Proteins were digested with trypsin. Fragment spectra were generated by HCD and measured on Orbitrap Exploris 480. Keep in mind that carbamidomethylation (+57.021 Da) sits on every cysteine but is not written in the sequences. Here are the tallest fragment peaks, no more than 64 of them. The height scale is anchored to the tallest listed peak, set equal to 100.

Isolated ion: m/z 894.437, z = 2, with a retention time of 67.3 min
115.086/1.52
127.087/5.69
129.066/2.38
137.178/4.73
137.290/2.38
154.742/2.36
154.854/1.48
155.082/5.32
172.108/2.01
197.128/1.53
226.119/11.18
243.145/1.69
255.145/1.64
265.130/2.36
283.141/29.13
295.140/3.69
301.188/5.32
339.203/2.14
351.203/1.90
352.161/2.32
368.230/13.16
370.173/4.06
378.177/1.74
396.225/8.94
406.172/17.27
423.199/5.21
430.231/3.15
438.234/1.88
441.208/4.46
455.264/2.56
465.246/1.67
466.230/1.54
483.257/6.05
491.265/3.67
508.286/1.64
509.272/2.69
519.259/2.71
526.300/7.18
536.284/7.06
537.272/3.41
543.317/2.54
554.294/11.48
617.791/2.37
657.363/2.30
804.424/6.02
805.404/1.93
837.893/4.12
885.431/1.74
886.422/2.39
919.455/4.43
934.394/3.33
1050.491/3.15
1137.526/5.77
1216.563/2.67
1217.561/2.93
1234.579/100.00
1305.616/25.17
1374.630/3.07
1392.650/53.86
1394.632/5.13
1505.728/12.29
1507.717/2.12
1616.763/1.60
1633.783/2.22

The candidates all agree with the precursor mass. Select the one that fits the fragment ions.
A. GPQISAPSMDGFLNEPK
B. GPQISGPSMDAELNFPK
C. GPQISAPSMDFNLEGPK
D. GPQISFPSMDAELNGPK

C fits best. Looking at matched b and y ions, we get 15 for A, 8 for B, 19 for C and 10 for D.

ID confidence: 99%
Peaks accounted for: y3 at 301.188; y4 at 430.231; y5 at 543.317; y6 at 657.363; y7 at 804.424; y8 at 919.455; y9 at 1050.491; y10 at 1137.526; y11 at 1234.579; y11++ at 617.791; y12 at 1305.616; y13 at 1392.650; y14 at 1505.728; y15 at 1633.783; b2 at 155.082; b3 at 283.141; b4 at 396.225; b5 at 483.257; b6 at 554.294; y11-H2O at 1216.563; y11-NH3 at 1217.561; y13-H2O at 1374.630; y15-NH3 at 1616.763; b3-H2O at 265.130; b5-H2O at 465.246; b5-NH3 at 466.230; b6-H2O at 536.284; b6-NH3 at 537.272; a2 at 127.087; a3 at 255.145; a4 at 368.230; a5 at 455.264; a6 at 526.300; prec-H2O++ at 885.431; int PQ at 226.119; int PQI at 339.203